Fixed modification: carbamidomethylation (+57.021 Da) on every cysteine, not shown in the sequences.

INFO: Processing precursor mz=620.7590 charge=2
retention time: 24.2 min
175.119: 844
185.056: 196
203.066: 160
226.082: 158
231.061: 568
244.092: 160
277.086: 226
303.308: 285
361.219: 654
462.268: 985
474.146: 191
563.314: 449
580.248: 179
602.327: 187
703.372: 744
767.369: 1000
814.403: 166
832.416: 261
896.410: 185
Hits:
1. DDNEM[Oxidation]GTTSVR, 0.99
Elemental formula: C46H77N15O23S; Theoretical neutral mass: 1239.5037 Da; Error: -0.2 ppm; Matched intensity: 89%; Backbone bonds with an ion: 7 of 10; Observed mass: 1239.503 Da
Fragment assignments: 175.119: y1, 203.066: a2, 226.082: int. NE-H2O, 231.061: b2, 244.092: int. NE, 277.086: int. EM[Oxidation], 361.219: y3, 462.268: y4, 474.146: b4, 563.314: y5, 602.327: y6-H2O, 703.372: y7-CH4SO, 767.369: y7, 832.416: y8-CH4SO, 896.410: y8

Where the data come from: The digest was prepared with trypsin. The measurements were made on Q Exactive HF.